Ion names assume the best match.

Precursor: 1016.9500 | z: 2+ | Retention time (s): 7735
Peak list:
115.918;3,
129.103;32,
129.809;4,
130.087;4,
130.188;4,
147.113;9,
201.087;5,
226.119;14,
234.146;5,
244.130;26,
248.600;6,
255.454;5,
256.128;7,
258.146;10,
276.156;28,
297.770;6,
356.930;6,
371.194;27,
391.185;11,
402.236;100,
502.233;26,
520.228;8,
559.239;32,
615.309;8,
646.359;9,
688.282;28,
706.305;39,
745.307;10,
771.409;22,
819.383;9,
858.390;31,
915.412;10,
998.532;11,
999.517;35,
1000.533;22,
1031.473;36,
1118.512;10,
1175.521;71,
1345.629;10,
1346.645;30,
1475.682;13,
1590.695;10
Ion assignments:
y10	1175.521
y5	706.305
y8	1031.473
b5	559.239
y1-H2O	129.103
b8	858.390
b6	688.282
y2	276.156
DK internal	244.130
y3	391.185
b7	745.307
b9	915.412
y12	1345.629
y2-H2O	258.146
y9	1118.512
y6	819.383
y1	147.113
y4	520.228
b2	201.087
y1-NH3	130.087
Ranked matches:
1) AEDKDEGIGSPDIWEDEK (confident)
Modifications: none
Formula: C86H129N21O36
Mass error: -2.7 ppm
Share of listed intensity explained: 53%
Observed mass: 2031.885 Da
Order not shown by the fragments: A1-E2, D3-D5, P11-D12

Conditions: The analysed material came from Homo sapiens. Experimental condition: strain: HEK293T; material: cells; method: Q Exactive, data-dependent MS/MS. Digestion was done with trypsin. For these spectra the fragmentation method was HCD.